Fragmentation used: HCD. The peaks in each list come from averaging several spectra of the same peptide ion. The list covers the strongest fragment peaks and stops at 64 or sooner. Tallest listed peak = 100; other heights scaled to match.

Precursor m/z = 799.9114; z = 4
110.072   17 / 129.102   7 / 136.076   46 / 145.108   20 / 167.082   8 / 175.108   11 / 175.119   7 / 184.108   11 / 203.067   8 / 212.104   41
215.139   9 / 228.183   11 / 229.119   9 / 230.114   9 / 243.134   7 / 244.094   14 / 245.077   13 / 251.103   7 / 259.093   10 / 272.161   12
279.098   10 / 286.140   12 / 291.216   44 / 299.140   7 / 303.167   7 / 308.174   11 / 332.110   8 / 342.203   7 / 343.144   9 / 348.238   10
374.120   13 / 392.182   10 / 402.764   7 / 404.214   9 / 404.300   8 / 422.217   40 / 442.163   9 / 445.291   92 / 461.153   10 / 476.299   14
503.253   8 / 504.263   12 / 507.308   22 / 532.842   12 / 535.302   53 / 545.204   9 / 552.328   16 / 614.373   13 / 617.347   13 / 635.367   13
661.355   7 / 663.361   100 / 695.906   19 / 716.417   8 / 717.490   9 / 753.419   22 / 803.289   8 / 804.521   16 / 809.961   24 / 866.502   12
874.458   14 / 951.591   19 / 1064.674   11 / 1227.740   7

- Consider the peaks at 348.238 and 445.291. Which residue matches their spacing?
  The observed gap, 97.053, agrees with the residue mass of proline (P), 97.053.

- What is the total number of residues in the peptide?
  A total of 23 residues.

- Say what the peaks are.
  {"Imm-Y": 136.076, "intact tag": 145.108, "internal PN-CO": 184.108, "internal SD": 203.067, "internal PN": 212.104, "internal EI-CO": 215.139, "internal ID": 229.119, "internal EI": 243.134, "internal DE": 245.077, "internal DY-CO": 251.103, "internal EE": 259.093, "internal DY": 279.098, "y1": 291.216, "b1": 308.174, "internal SDE": 332.110, "internal IID": 342.203, "internal PNM": 343.144, "y2": 348.238, "internal DEE": 374.120, "internal IDY": 392.182, "y5^2": 402.764, "b2": 422.217, "internal DYY": 442.163, "y3": 445.291, "internal SDEE": 461.153, "y6^2": 476.299, "a3": 507.308, "y7^2": 532.842, "b3": 535.302, "internal PNMSD": 545.204, "y8^2": 614.373, "a4": 635.367, "b4": 663.361, "y9^2": 695.906, "y4": 717.490, "y10^2": 753.419, "y5": 804.521, "y11^2": 809.961, "y12^2": 866.502, "b6": 874.458, "y6": 951.591, "y7": 1064.674, "y8": 1227.740}

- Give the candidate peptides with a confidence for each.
  (+144.10)-YNIQPNMSDEEIIDYYLFSK(+144.10)PGK(+144.10)
Assignment confidence: very high, 99%

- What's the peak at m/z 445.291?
  The peak at m/z 445.291 belongs to y3, i.e. the last 3 residues (PGK), charge 1+.

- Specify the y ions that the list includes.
  y1, y2, y3, y4, y5, y6, y7, y8, y9, y10, y11 and y12.

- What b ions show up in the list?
  b1, b2, b3, b4 and b6.

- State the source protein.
  Adenosine deaminase (ADA, Q8IJA9), residues 65 to 87.